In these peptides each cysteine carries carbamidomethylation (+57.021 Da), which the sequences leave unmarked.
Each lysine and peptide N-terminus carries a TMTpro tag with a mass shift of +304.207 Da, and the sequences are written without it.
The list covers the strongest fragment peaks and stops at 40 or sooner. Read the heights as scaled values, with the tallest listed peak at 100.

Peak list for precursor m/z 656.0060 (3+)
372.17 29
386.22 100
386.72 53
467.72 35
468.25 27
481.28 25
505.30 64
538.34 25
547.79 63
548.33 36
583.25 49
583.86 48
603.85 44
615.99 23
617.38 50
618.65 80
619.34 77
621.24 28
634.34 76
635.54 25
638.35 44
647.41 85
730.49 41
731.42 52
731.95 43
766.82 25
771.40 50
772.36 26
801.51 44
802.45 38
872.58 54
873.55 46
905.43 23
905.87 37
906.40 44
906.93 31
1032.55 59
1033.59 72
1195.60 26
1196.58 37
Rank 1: AEEHYCAALSLLER
Match probability: 0.99
Also possible: none
Modified residues: only the fixed ones
Monoisotopic mass: 1964.9951 Da
Bonds covered: 8 of 13
Source protein: Regulatory protein (KY5_7877c, A0A291QN79)
Position in protein: 406-419
Neutral mass: 1964.996 Da
Labelled peaks:
m/z 386.22: b4^2+
m/z 467.72: b5^2+
m/z 505.30: b2
m/z 547.79: b6^2+
m/z 583.25: b7^2+
m/z 617.38: y5
m/z 618.65: b8^2+
m/z 634.34: b3
m/z 635.54: b3 M+1
m/z 730.49: y6
m/z 731.42: y12^2+
m/z 766.82: b11-H2O^2+ or b11-NH3^2+
m/z 771.40: b4
m/z 772.36: b4 M+1
m/z 801.51: y7
m/z 872.58: y8
m/z 1032.55: y9
m/z 1195.60: y10

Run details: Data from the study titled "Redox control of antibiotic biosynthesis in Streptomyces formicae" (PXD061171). This one is from Streptomyces formicae. Sample details: material: whole-cell biomass; medium: SFM agar; time: 5 days growth. Digestion: trypsin. The fragmentation method was CID, and the measurements were made on Orbitrap Eclipse. Expect fragment mass errors of up to 0.5 m/z.